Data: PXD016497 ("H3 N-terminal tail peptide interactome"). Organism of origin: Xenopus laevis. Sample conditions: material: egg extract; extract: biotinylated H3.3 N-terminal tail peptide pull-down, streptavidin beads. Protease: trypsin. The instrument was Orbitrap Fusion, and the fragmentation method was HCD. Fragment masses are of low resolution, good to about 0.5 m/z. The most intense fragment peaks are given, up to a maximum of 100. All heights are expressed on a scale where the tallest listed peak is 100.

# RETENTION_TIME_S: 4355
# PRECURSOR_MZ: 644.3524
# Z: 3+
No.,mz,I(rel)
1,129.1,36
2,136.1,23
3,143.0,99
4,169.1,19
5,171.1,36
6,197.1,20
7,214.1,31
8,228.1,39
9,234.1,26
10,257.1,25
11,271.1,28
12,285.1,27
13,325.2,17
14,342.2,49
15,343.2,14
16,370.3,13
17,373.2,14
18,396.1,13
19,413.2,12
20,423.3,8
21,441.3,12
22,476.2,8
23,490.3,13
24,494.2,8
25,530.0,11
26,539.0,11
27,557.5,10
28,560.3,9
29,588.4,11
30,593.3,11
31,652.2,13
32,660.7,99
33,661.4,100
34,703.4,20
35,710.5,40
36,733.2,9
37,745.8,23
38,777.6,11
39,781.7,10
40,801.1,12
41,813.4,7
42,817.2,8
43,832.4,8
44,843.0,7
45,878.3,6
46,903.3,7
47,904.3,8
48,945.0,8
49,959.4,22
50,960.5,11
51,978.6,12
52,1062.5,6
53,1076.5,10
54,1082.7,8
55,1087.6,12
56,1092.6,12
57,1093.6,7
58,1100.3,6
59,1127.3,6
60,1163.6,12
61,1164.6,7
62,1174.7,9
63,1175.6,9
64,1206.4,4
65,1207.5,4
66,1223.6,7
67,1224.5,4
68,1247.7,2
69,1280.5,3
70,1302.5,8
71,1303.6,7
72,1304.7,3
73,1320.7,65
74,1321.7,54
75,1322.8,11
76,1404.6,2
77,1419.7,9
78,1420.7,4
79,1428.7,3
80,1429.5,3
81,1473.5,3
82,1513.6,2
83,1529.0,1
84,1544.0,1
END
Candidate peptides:
* GIGAAAAVPMNFKDLIQSK - 99%
PTMs: none | Molecular formula: C86H143N23O25S | Calculated mass: 1930.0346 Da | Explained intensity: 53% | Measured neutral mass: 1930.035 Da | Order not shown by the fragments: G1-I2, F12-K13, L15-Q17, S18-K19
Labelled peaks: y(1)-H2O = 129.1, a(2) = 143.0, b(2) = 171.1, b(3) = 228.1, y(2) = 234.1, a(5) = 342.2, b(5) = 370.3, a(6) = 413.2, b(6)-H2O = 423.3, b(6) = 441.3, b(7)-H2O = 494.2, y(5) = 588.4, b(8)-H2O = 593.3, y(11)(2+) = 660.7, y(6) = 703.4, y(12)(2+) = 710.5, y(13)(2+) = 745.8, y(14)(2+) = 781.7, y(7)-H2O = 813.4, y(8) = 978.6, y(9) = 1092.6, y(9) M+1 = 1093.6, y(10) = 1223.6, y(10) M+1 = 1224.5, y(11) = 1320.7, y(11) M+1 = 1321.7, y(12) = 1419.7, y(12) M+1 = 1420.7